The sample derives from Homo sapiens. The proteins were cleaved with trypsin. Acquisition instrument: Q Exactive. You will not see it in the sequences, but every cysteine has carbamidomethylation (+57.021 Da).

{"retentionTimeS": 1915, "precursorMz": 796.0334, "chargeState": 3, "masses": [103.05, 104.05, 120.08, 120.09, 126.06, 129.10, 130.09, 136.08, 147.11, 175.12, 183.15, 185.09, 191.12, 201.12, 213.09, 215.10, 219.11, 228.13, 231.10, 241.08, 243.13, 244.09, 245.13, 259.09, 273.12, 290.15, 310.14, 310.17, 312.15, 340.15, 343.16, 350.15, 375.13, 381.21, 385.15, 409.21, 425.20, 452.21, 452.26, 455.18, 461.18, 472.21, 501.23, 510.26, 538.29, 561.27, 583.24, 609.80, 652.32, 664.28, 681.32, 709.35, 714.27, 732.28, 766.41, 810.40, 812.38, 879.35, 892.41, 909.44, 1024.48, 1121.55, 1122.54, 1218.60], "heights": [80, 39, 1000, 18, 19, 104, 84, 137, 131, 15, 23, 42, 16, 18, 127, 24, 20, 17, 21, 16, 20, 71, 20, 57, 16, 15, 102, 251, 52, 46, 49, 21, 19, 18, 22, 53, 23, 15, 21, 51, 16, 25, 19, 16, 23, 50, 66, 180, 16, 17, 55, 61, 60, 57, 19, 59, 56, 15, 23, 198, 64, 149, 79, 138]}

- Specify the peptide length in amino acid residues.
  Residue count: 21.

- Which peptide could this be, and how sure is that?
  EEVDQMFAAFPPDVTGNLDYK 99%

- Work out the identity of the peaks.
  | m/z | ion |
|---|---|
| 104.05 | imm M |
| 120.08 | imm F |
| 129.10 | y1-H2O |
| 130.09 | y1-NH3 |
| 136.08 | imm Y |
| 147.11 | y1 |
| 185.09 | internal PD-CO |
| 191.12 | internal FA-CO |
| 201.12 | internal VT |
| 213.09 | internal PD |
| 215.10 | internal VD |
| 219.11 | internal FA |
| 228.13 | internal NL |
| 231.10 | a2 |
| 241.08 | b2-H2O |
| 244.09 | internal DQ |
| 245.13 | internal FP |
| 259.09 | b2 |
| 273.12 | internal TGN |
| 290.15 | internal FAA |
| 310.14 | internal PPD |
| 310.17 | y2 |
| 312.15 | internal PDV |
| 340.15 | b3-H2O |
| 343.16 | internal VDQ |
| 350.15 | internal MFA |
| 375.13 | internal DQM |
| 409.21 | internal PPDV |
| 425.20 | y3 |
| 455.18 | b4-H2O |
| 472.21 | internal EVDQ |
| 510.26 | internal PPDVT |
| 538.29 | y4 |
| 561.27 | y10++ |
| 583.24 | b5-H2O |
| 609.80 | y11++ |
| 652.32 | y5 |
| 709.35 | y6 |
| 714.27 | b6-H2O |
| 732.28 | b6 |
| 810.40 | y7 |
| 879.35 | b7 |
| 1024.48 | y9 |
| 1121.55 | y10 |
| 1218.60 | y11 |

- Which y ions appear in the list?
  y1, y2, y3, y4, y5, y6, y7, y9, y10 and y11.

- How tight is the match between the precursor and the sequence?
  The expected m/z is 796.0351, making the error -2.1 ppm.